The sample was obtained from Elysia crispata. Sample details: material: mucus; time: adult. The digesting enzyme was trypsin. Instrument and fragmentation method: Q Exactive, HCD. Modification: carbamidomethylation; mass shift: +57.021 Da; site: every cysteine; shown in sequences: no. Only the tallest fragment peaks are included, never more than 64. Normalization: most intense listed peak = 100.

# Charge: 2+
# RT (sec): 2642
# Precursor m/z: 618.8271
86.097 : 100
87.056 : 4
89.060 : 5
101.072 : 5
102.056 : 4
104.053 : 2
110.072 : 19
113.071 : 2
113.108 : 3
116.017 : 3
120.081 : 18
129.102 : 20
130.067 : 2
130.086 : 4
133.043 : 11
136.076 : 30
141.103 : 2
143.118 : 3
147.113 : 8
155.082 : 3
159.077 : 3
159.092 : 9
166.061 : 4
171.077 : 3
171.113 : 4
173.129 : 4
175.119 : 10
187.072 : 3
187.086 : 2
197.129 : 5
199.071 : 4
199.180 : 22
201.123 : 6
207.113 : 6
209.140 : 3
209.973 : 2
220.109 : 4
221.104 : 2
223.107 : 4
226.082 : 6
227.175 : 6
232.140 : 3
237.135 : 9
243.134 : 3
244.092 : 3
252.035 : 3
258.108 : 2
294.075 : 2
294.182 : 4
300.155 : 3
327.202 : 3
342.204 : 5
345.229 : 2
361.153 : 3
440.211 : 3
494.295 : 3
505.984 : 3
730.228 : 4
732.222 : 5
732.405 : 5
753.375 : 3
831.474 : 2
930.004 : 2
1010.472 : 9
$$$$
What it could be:
1. IIDAASGDSLFK - 70%
2. ILDAASGDSLFK - 30%
The I/L forms fit the peaks equally well.
Precursor neutral mass: 1235.640 Da
Fragment matches under the best match: y1 at 147.113, y2 at 294.182, y4 at 494.295, y7 at 753.375, y10 at 1010.472, b2 at 227.175, b3 at 342.204, y1-18 at 129.102, y1-17 at 130.086, a2 at 199.180, AS internal at 159.077, SL-28 internal at 173.129, DA internal at 187.072, SL internal at 201.123, DAA internal at 258.108, IDA internal at 300.155, imm(L/I) at 86.097, imm(F) at 120.081